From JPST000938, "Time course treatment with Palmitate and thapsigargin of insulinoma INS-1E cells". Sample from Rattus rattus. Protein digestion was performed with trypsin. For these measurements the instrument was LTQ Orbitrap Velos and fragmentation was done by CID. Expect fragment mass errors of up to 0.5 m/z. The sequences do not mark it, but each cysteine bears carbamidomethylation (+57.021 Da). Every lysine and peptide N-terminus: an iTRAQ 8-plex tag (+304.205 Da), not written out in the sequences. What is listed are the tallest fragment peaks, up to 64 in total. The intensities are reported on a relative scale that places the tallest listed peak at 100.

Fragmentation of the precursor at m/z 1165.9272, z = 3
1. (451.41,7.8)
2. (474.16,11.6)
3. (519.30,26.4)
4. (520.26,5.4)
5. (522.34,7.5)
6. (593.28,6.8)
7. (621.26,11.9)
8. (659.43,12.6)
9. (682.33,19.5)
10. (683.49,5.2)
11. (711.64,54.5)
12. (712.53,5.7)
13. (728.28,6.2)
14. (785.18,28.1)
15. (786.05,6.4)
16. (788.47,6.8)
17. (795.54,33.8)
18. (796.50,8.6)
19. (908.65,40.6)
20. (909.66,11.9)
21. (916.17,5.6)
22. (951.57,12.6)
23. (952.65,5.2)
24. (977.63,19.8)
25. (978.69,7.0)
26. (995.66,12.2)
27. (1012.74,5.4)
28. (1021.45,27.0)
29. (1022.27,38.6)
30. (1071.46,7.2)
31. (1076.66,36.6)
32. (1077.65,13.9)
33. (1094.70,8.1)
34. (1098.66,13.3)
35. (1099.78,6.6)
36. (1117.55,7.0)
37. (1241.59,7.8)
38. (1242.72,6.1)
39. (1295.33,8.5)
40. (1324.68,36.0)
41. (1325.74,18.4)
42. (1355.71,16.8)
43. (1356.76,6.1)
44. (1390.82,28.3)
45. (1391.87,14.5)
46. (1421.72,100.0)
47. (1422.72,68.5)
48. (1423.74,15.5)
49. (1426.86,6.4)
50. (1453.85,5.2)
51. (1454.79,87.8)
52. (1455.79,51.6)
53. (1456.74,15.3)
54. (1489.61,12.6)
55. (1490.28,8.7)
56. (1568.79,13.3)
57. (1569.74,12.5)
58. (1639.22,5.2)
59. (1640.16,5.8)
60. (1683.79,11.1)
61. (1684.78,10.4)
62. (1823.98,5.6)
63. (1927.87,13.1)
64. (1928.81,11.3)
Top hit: VDYILSVM[Oxidation]NVPNFDFPPEFYEHAK
Confidence: near certain
Modified residues: oxidation on M8
Precursor error: -2.4 ppm
Precursor neutral mass: 3494.760 Da
Order not shown by the fragments: V1-D2, P11-N12, P17-E18
Ion assignments: 451.41 = y1, 519.30 = b2, 520.26 = b2 M+1, 522.34 = y2, 659.43 = y3, 682.33 = b3, 683.49 = b3 M+1, 711.64 = y9++, 785.18 = y10++, 788.47 = y4, 795.54 = b4, 796.50 = b4 M+1, 908.65 = b5, 909.66 = b5 M+1, 916.17 = y12++, 951.57 = y5, 952.65 = y5 M+1, 977.63 = b6-H2O, 978.69 = b6-H2O M+1, 995.66 = b6, 1012.74 = y14-H2O++, 1021.45 = y14++, 1076.66 = b7-H2O, 1077.65 = b7-H2O M+1, 1094.70 = b7, 1098.66 = y6, 1099.78 = y6 M+1, 1241.59 = b8, 1242.72 = b8 M+1, 1324.68 = y8, 1325.74 = y8 M+1, 1355.71 = b9, 1356.76 = b9 M+1, 1421.72 = y9, 1422.72 = y9 M+1, 1426.86 = a10, 1454.79 = b10, 1455.79 = b10 M+1, 1489.61 = y22++, 1568.79 = y10, 1569.74 = y10 M+1, 1683.79 = y11, 1684.78 = y11 M+1, 1927.87 = b14 or y13-NH3